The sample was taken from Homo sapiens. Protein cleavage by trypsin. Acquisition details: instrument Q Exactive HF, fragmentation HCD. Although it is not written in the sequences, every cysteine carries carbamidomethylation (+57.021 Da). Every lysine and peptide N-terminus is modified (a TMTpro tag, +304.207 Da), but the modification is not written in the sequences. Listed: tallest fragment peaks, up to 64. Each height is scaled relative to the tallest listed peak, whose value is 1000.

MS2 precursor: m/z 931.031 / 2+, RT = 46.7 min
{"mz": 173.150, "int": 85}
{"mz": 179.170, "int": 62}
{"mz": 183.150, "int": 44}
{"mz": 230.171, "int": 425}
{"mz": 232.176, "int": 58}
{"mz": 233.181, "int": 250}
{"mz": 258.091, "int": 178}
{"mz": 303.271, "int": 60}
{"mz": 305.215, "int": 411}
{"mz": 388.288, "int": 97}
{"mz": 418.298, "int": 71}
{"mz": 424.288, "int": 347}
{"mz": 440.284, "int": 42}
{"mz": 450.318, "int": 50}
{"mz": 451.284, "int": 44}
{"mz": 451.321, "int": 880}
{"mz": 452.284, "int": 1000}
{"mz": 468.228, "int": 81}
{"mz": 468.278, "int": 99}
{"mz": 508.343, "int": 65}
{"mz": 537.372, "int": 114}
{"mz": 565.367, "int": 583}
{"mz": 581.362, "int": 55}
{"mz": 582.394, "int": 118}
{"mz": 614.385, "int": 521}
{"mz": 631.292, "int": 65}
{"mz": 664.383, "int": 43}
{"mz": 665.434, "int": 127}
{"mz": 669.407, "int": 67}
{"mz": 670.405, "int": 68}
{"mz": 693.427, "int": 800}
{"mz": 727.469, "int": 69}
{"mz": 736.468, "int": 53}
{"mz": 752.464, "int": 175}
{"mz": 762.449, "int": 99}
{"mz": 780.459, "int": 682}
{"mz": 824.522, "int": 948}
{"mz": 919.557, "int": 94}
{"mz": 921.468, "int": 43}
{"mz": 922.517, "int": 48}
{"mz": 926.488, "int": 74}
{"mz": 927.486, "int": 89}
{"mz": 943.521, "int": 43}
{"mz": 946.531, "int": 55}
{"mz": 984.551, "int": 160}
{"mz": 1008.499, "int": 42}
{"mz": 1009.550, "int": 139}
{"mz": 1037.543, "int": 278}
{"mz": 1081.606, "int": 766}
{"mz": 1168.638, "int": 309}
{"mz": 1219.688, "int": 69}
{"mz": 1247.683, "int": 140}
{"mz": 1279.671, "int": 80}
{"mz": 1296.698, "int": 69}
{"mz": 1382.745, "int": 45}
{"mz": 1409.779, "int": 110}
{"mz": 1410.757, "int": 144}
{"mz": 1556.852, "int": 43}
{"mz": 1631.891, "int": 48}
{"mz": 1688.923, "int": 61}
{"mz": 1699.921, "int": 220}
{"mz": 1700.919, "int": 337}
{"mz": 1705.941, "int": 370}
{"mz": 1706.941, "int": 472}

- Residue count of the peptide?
  Its length is 10 residues.

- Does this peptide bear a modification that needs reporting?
  Negative.

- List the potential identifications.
  1. FLQSPCPLYK	almost certain, 99%

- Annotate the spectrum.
  258.091 = internal PC; 305.215 = cleaved tag; 424.288 = a(1); 451.321 = y(1); 452.284 = b(1); 468.228 = internal PCPL; 537.372 = a(2); 565.367 = b(2); 614.385 = y(2); 631.292 = internal PCPLY; 665.434 = a(3); 693.427 = b(3); 727.469 = y(3); 752.464 = a(4); 762.449 = b(4)-H2O; 780.459 = b(4); 824.522 = y(4); 922.517 = precursor-NH3^2; 984.551 = y(5); 1009.550 = a(6); 1037.543 = b(6); 1081.606 = y(6); 1168.638 = y(7); 1219.688 = a(8); 1247.683 = b(8); 1279.671 = y(8)-NH3; 1296.698 = y(8); 1409.779 = y(9)